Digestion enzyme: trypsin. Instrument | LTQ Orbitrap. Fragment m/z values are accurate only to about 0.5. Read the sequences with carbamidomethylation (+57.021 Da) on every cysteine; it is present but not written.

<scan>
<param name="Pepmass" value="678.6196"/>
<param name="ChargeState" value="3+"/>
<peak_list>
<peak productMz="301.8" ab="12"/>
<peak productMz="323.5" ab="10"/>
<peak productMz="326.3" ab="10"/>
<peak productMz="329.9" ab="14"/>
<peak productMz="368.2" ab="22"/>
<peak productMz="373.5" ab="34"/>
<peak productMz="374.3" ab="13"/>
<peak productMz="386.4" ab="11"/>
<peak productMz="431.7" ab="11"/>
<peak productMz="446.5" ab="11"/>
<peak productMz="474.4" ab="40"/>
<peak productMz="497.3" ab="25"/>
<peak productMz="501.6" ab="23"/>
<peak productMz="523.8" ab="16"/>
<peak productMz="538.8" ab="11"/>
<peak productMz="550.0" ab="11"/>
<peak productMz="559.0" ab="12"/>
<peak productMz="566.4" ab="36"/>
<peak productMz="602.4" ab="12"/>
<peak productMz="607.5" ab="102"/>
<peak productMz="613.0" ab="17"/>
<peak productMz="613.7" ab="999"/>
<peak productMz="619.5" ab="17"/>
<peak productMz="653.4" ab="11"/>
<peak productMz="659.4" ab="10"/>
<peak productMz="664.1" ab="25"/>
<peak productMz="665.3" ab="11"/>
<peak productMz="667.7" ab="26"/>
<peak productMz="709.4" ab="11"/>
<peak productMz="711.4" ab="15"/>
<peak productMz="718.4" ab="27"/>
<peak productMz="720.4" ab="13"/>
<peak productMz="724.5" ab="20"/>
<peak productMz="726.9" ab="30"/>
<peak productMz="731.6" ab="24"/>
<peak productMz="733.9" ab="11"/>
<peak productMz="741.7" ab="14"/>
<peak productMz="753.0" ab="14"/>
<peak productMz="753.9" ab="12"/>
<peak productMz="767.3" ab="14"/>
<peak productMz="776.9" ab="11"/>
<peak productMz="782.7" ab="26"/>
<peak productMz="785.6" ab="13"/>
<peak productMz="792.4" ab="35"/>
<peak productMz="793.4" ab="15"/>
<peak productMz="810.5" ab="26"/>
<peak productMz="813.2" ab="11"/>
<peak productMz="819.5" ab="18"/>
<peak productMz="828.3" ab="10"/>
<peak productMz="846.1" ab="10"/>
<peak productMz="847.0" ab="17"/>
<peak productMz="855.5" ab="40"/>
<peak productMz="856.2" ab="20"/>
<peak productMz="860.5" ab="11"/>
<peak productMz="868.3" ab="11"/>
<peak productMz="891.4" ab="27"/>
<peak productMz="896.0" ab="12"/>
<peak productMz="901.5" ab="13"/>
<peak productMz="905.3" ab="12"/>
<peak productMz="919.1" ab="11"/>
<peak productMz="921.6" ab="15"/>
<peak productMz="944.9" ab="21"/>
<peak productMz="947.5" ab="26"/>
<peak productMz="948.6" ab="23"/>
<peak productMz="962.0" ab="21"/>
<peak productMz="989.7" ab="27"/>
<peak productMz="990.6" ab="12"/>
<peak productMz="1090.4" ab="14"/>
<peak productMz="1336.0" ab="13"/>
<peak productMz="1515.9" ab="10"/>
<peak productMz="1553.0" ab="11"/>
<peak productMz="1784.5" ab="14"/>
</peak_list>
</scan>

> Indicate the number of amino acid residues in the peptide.
Length: 17 residues.

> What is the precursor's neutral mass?
2032.837 Da; that is (m/z − 1.00728) times 3.

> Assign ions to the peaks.
y8 2+ = 474.4, y3 = 373.5, b13-H3PO4 2+ = 718.4, b9-H3PO4 = 989.7, b12-H3PO4 2+ = 667.7, y8 = 947.5, b14-H3PO4 2+ = 782.7, b5-H3PO4 = 497.3, y6 = 731.6, y4 = 501.6, b4-H3PO4 = 368.2, b16 2+ = 944.9, b9-H3PO4 isotope = 990.6

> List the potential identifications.
RAAS[Phospho]ES[Phospho]PEVSEETKPEK (95%)

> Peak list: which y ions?
y3, y4, y6 and y8.

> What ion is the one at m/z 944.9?
The ion observed at m/z 944.9 is b16 2+. It represents the first 16 residues (RAASESPEVSEETKPE), charge 2+.

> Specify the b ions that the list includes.
b16.

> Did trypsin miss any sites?
Uncut after R1; total 1.